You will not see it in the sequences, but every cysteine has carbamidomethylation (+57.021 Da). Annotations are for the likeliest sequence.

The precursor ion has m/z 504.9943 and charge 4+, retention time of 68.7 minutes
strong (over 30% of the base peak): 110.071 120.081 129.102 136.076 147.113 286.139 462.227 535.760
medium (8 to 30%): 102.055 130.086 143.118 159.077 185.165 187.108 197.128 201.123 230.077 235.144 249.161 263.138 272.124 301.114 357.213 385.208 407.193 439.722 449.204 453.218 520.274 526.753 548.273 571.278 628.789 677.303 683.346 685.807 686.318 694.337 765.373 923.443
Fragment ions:
F immonium 120.081
Y immonium 136.076
y10^2+ 535.760
y9^2+ 462.227
H immonium 110.071
b3 286.139
y11^2+ 571.278
b5 548.273
y13^2+ 685.807
int. VY-CO 235.144
int. ND 230.077
y6 694.337
y12^2+ 628.789
y9 923.443
y9-H2O^2+ 453.218
a4 357.213
a5 520.274
int. VY 263.138
int. GDV 272.124
y7 765.373
b4 385.208
int. NDA 301.114
y10-H2O^2+ 526.753
a2 143.118
int. GT 159.077
Hits:
- LGDVYVNDAFGTAHRAHSS [99%]
Calculated monoisotopic mass: 2015.9450 Da

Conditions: Organism: Homo sapiens. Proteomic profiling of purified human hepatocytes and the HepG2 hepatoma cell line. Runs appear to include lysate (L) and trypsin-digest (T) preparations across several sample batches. Sample details: method: Q Exactive, LC-MS/MS. Fragmentation = HCD.